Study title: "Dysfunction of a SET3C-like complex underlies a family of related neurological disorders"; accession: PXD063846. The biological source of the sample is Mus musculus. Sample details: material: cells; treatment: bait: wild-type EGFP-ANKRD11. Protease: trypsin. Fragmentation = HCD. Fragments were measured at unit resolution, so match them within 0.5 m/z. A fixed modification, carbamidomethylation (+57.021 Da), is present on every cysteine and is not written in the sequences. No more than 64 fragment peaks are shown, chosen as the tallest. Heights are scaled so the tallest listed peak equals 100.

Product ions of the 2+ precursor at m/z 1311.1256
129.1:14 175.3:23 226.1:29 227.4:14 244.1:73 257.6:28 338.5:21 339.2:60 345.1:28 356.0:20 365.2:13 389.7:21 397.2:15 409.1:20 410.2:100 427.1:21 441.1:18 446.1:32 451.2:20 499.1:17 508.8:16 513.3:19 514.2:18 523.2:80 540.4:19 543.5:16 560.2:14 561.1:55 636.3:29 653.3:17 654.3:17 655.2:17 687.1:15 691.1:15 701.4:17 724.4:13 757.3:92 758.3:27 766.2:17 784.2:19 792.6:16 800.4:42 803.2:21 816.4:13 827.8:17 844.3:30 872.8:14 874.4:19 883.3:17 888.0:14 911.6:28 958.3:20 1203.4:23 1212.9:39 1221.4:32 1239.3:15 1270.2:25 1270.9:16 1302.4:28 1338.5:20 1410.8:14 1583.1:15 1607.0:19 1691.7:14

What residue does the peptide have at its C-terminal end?
Lysine, K.

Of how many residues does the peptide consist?
It has 24 residues.

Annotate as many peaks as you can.
244.1 y2 +PK
345.1 y3 +T
446.1 y4 +T
561.1 y5 +D
757.3 y7 +PV
844.3 y8 +S
958.3 y9 +N
356.0 b3 +QQV
427.1 b4 +A
540.4 b5 +L
653.3 b6 +L
800.4 b7 +M[Oxidation]
129.1 y1-18
226.1 y2-18
339.2 b3-17
409.1 b4-18
410.2 b4-17
523.2 b5-17
636.3 b6-17
911.6 y17(2+) or b8-17
758.3 y7+i

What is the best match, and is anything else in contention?
  QQVALLM[Oxidation]QM[Oxidation]TAEESANSPVDTTPK: confident, 99%

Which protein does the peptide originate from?
Ankyrin repeat domain-containing protein 11 (Ankrd11, E9Q4F7), residues 115 to 138.

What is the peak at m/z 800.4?
m/z 800.4 is identified as b7, representing the first 7 residues (QQVALLM), charge 1+.

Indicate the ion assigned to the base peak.
m/z: 410.2 | Ion: b4-17 | Description: the first 4 residues (QQVA), charge 1+ after loss of ammonia

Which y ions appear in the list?
y2, y3, y4, y5, y7, y8 and y9.